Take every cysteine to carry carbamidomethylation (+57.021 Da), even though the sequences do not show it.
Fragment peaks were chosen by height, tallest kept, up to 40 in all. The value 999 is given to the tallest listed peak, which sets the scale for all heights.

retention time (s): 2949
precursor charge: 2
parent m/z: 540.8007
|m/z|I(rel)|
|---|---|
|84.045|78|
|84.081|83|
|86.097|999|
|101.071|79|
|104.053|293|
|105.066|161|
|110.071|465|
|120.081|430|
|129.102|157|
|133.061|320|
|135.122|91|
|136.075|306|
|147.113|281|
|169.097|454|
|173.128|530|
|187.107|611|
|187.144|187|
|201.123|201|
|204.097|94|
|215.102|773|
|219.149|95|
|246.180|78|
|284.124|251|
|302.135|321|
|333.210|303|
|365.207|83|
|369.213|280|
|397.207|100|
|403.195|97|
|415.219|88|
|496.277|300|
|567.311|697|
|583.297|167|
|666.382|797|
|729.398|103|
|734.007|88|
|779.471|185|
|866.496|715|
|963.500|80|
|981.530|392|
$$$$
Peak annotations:
Imm-K-NH3	84.081
Imm-L/I	86.097
y1-H2O	129.102
Imm-Y	136.075
y1	147.113
SL-CO internal	173.128
a2	187.107
SL internal	201.123
b2	215.102
y2	246.180
b3-H2O	284.124
b3	302.135
y3	333.210
b4-H2O	397.207
b4	415.219
y4	496.277
y5	567.311
y6	666.382
y7	779.471
y8	866.496
y9-H2O	963.500
y9	981.530
Best hit: VDSLVAYSVK [near certain, 99%]
Theoretical neutral mass: 1079.5863 Da
Protein's organism: Homo sapiens
Precursor neutral mass: 1079.587 Da
Stretches of unproven order: none

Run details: The material is from Homo sapiens. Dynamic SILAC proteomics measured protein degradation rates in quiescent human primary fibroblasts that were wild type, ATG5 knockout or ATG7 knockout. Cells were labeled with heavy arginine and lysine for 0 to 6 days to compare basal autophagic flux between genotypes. Recorded for this sample: strain: HCA2-hTert; material: primary fibroblasts; genotype: ATG7 knockout; treatment: heavy SILAC labeling (13C6 Arg, 13C6 Lys); time: 6 days of labeling; medium: SILAC MEM with 15% dialyzed FBS; setting: confluent quiescent culture. The method of fragmentation was HCD.